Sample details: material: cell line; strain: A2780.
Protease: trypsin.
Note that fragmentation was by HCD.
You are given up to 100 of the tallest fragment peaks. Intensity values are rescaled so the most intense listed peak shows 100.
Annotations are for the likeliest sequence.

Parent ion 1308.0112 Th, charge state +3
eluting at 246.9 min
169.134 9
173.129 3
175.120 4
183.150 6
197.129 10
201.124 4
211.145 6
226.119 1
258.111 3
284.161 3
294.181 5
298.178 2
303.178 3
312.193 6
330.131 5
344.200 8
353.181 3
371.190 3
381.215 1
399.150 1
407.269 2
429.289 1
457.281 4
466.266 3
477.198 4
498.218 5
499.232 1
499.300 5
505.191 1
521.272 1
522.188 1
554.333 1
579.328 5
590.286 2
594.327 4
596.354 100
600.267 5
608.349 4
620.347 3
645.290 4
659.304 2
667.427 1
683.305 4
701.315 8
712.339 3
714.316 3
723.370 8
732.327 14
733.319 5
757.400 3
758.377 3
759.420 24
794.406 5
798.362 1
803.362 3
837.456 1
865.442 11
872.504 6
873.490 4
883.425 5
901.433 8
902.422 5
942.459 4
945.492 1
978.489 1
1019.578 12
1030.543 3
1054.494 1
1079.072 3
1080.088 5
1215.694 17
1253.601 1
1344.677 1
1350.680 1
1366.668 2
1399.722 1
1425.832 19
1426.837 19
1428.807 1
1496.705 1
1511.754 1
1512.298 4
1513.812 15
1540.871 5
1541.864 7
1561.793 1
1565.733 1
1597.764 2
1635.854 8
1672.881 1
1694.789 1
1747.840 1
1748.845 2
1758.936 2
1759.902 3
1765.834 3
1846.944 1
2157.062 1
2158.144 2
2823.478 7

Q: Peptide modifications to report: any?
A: Modifications to report: none.

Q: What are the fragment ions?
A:
175.120: y1 +R
303.178: y2 +Q
499.300: y4 +PV
596.354: y5 +P
759.420: y6 +Y
872.504: y7 +L
1019.578: y8 +F
1215.694: y10 +PV
608.349: y10++
1425.832: y12 +PL
1540.871: y13 +D
1758.936: y15 +SM
1030.543: y18++ +LTS
1079.072: y19++ +P
201.124: b2 +TV
298.178: b3 +P
901.433: b9
1253.601: b13
1366.668: b14 +L
579.328: y5-NH3
466.266: b5-H2O
883.425: b9-H2O
1747.840: b18-H2O
1748.845: b18-NH3
173.129: a2
169.134: int. VP-CO
183.150: int. PL-CO
197.129: int. VP
211.145: int. PL
258.111: int. QE
284.161: int. PVS
294.181: int. PPV
312.193: int. PLT
344.200: int. PVF
353.181: int. PPSA
407.269: int. PLPV
457.281: int. LPVF
554.333: int. PLPVF
594.327: int. PPSALQ
600.267: int. PVSSND
620.347: int. PVFLY
1426.837: y12 isotope
1541.864: y13 isotope

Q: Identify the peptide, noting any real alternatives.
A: TVPVSSNDTPPSALQEAAPLTSSMDPLPVFLYPPVQR [0.99]

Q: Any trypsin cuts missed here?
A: None were missed.

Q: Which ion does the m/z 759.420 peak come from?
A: m/z 759.420 = y6; the last 6 residues (YPPVQR), charge 1+.

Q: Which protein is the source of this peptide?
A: Pogo transposable element with ZNF domain (POGZ, Q7Z3K3), residues 699 to 735.